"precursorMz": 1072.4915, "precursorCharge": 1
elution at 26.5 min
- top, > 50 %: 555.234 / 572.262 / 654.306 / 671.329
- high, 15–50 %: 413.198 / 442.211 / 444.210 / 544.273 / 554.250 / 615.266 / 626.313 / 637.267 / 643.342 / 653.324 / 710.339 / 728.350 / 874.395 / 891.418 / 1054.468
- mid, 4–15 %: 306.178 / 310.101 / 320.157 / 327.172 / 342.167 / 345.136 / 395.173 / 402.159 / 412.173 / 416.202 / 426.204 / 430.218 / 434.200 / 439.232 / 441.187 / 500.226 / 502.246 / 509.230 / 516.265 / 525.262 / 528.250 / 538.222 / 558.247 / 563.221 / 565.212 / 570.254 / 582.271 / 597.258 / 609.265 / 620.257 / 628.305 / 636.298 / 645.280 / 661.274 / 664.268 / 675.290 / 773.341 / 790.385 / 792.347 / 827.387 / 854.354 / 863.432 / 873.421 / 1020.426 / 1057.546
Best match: QTDINVGYY
Assignment confidence: confident, 99%
PTMs: none | Molecular formula: C48H69N11O17 | Matched intensity: 59% | Backbone bonds with an ion: 6 of 8 | Protein: G protein-activated inward rectifier potassium channel 2 (KCNJ6, P48051) | Protein positions: 257-265 | Taxon: Homo sapiens | Measured neutral mass: 1071.484 Da | Stretches of unproven order: Q1-D3
Labelled peaks: {"402.16": "y3 +GYY", "615.27": "y5 +NV", "345.14": "b3 +QTD", "572.26": "b5 +IN", "671.33": "b6 +V", "728.35": "b7 +G", "891.42": "b8 +Y", "441.19": "b4-NH3", "554.25": "b5-H2O", "555.23": "b5-NH3", "653.32": "b6-H2O", "654.31": "b6-NH3", "710.34": "b7-H2O", "874.40": "b8-NH3", "544.27": "a5", "643.34": "a6", "1054.47": "p-H2O", "320.16": "int(VGY)", "434.20": "int(NVGY)", "444.21": "int(TDIN)"}

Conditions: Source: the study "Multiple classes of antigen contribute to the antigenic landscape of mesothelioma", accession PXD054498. The origin of the sample is Homo sapiens. The study maps the HLA class I immunopeptidome of mesothelioma to find candidate vaccine antigens such as cancer-testis antigens, endogenous retrovirus peptides and modified peptides. This deposit holds four pleural effusion cell samples, one per patient with epithelioid mesothelioma, each analysed once; there is no control group. Recorded for this sample: material: pleural effusion cells; clinical group: epithelioid malignant pleural mesothelioma; extract: HLA class I peptides (W6/32 immunoprecipitation). The peptides went into the measurement without being digested by a protease. MS used: Bruker Daltonics timsTOF series.